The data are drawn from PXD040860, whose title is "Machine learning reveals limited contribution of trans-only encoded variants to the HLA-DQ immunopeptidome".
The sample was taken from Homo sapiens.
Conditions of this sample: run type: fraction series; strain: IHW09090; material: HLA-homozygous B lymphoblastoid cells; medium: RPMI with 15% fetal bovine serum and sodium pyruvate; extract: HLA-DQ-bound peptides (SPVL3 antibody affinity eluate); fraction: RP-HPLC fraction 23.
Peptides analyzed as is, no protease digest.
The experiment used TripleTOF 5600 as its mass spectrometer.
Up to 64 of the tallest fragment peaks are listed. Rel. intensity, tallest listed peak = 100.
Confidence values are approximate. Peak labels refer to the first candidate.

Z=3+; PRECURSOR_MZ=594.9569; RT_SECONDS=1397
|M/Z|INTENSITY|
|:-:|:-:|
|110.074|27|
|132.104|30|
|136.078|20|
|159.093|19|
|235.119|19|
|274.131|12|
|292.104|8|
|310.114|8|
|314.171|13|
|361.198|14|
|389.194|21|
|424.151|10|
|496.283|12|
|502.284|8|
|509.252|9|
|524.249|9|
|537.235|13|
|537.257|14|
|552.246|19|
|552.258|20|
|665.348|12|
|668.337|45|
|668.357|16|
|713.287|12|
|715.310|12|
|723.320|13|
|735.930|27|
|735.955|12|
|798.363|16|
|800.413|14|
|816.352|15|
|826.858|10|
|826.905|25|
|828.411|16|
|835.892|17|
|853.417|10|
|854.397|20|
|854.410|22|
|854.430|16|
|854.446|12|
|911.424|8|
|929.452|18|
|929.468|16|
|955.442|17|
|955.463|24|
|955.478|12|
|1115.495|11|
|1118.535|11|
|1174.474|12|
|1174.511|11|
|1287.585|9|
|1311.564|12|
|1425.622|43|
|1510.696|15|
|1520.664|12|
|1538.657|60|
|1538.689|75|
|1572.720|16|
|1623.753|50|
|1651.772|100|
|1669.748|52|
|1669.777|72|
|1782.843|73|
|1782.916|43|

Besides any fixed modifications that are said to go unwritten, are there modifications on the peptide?
Nope.

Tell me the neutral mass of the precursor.
Neutral mass = 3 × (m/z − 1.00728) = 1781.849 Da.

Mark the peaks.
132.104 -> y1+, 496.283 -> y5+, 668.337 -> y7+, 854.410 -> y8+, 955.463 -> y9+, 1118.535 -> y10+, 1572.720 -> y14+, 1669.777 -> y15+, 502.284 -> b5+, 665.348 -> b6+, 828.411 -> b7+, 929.452 -> b8+, 1287.585 -> b11+, 1538.689 -> b14+, 1651.772 -> b15+, 911.424 -> b8-H2O+, 1520.664 -> b14-H2O+, 800.413 -> a7+, 1510.696 -> a14+, 310.114 -> int(GDH), 389.194 -> int(PGPH), 552.258 -> int(PGPHY), 110.074 -> imm. H, 136.078 -> imm. Y, 159.093 -> imm. W

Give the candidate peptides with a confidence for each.
LPGPHYYTWGDHGGII
Match confidence: 99%

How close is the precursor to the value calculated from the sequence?
The deviation from the calculated m/z of 594.9581 is -2.1 ppm.

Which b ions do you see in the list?
b5, b6, b7, b8, b11, b14 and b15.

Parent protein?
Sortilin-related receptor (SORL1, Q92673), residues 534 to 549.